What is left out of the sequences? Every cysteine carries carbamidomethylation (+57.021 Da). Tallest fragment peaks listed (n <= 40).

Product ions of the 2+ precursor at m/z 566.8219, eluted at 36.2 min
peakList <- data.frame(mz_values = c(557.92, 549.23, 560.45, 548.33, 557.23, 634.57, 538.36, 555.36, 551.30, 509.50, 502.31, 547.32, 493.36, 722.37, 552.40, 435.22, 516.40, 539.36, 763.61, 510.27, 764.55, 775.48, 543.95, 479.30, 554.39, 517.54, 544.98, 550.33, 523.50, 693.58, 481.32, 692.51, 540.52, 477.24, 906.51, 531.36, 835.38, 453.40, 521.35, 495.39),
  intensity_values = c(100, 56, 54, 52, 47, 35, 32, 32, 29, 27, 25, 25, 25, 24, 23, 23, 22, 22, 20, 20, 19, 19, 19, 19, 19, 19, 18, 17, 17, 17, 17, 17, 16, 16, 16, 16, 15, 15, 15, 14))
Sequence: TPVLQVHPLE
Confidence: 0.99
Precursor error: +0.4 ppm
Intensity explained: 22%
Bonds covered: 5 of 9
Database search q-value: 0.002
Neutral mass: 1131.629 Da
Cleavage: one end was not made by the enzyme
Stretches of unproven order: P2-V3, Q5-V6, P8-E10
Fragment annotation: 557.92 -> prec-H2O++, 722.37 -> y6, 516.40 -> y9++, 775.48 -> b7, 477.24 -> y4-H2O, 835.38 -> y7, 521.35 -> b5-H2O, 495.39 -> y4

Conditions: Spectra were acquired by CID fragmentation; the instrument was Orbitrap Fusion ETD. The fragment scans are low resolution (about ±0.5 m/z). Origin: chemical peptide synthesis.